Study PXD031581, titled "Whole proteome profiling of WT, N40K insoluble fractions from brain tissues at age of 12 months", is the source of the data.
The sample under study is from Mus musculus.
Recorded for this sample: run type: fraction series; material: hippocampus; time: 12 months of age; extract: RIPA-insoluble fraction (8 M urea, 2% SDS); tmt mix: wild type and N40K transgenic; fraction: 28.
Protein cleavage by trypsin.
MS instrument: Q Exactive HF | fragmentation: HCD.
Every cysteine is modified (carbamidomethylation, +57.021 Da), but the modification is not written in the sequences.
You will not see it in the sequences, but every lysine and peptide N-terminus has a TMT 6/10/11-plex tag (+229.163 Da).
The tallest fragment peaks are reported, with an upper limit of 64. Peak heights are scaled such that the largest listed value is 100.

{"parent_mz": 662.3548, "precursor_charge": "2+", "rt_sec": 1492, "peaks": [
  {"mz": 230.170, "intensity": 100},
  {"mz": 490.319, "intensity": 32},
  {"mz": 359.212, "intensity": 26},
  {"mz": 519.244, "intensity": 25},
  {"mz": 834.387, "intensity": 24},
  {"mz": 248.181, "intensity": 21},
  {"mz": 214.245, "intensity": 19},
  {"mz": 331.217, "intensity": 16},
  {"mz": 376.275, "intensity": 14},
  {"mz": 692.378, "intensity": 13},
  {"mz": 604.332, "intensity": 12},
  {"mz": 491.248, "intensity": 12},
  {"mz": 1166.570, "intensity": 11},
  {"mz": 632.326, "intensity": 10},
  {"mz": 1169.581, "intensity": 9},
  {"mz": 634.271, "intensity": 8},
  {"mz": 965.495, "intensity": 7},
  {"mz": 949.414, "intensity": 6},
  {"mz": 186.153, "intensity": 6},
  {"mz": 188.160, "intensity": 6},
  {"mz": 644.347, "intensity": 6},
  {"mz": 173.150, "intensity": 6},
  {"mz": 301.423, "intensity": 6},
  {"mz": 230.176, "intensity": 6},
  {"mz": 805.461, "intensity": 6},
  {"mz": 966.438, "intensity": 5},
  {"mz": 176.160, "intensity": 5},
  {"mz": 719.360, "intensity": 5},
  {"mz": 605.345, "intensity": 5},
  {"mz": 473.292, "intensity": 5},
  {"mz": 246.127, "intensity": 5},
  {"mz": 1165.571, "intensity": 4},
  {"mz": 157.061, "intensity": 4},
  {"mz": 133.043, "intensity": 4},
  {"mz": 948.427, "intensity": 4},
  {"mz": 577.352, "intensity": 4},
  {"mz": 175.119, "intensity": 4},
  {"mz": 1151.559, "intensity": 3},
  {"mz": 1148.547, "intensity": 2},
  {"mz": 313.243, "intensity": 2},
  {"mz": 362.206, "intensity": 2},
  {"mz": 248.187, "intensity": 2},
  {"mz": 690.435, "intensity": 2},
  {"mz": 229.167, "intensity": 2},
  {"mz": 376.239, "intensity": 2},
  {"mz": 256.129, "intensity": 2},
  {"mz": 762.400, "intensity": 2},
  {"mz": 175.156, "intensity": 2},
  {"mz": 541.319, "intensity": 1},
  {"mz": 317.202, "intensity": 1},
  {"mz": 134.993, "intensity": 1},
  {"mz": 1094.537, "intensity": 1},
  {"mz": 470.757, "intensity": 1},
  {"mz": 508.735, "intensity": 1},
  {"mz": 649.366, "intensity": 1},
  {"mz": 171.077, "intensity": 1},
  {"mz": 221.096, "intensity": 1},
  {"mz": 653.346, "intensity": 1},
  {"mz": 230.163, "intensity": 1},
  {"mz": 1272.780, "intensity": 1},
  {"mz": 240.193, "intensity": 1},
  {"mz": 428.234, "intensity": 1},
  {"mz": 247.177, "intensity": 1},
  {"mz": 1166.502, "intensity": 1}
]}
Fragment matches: y1 376.275; y2 490.319; y3 605.345; y4 692.378; y5 805.461; y6 965.495; b1 359.212; b2 519.244; b3 632.326; b4 719.360; b5 834.387; b6 948.427; y2-NH3 473.292; a1 331.217; a2 491.248; a3 604.332; p-H2O²⁺ 653.346; imm C(cam) 133.043; whole tag 230.170
Candidates, best first:
1) ECISDNK	secure, 99%
Chemical formula: C49[13C]8H96N12[15N]2O19S
Explained intensity: 64%